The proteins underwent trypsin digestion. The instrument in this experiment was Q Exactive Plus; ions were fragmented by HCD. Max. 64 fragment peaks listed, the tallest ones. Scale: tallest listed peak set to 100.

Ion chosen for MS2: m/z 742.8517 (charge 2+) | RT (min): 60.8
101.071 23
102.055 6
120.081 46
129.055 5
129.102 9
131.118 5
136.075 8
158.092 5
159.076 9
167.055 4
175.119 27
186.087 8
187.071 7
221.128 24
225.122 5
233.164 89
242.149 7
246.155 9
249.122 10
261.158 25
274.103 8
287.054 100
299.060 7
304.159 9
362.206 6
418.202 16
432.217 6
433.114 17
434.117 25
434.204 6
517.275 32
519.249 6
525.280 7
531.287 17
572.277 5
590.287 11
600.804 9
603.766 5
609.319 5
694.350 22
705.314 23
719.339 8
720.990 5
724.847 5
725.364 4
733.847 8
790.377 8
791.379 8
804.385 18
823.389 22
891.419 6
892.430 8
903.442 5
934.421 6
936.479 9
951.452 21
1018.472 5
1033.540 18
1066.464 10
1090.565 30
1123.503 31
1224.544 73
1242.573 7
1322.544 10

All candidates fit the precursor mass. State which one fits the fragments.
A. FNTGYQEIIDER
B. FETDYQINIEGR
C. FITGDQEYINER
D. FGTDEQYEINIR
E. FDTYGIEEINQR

(C)

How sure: firm
Assignments: 175.119: y_1, 304.159: y_2, 418.202: y_3, 531.287: y_4, 694.350: y_5, 823.389: y_6, 951.452: y_7, 1066.464: y_8, 1123.503: y_9, 1224.544: y_10, 261.158: b_2, 362.206: b_3, 158.092: y_1-NH3, 934.421: y_7-NH3, 603.766: y_10-H2O++, 233.164: a_2, 733.847: p-H2O++, 159.076: int TG, 274.103: int TGD, 101.071: imm(Q), 102.055: imm(E), 120.081: imm(F), 136.075: imm(Y)